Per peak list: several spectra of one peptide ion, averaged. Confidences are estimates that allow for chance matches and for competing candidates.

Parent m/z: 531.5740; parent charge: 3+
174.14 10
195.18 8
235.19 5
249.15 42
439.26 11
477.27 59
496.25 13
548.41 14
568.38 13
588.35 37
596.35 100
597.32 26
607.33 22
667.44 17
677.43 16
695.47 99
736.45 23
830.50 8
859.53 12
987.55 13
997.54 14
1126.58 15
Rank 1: SIEHEVYEEESGGK
Estimated confidence: 90%
Mods: none | Molecular formula: C67H101N17O28 | Theoretical neutral mass: 1591.7002 Da | Matched intensity: 71% | Bonds covered: 4 of 13
Annotation: 439.26 [a4]; 477.27 [y5]; 568.38 [a5]; 588.35 [y6-H2O]; 596.35 [b5]; 597.32 [b5 isotope]; 677.43 [b6-H2O]; 695.47 [b12++ or b6]; 830.50 [a7]; 987.55 [b8]; 997.54 [y9]; 1126.58 [y10]

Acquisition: The sample analysed here came from Zea mays. Peptides were fragmented with HCD. Fragments were measured at unit resolution, so match them within 0.5 m/z.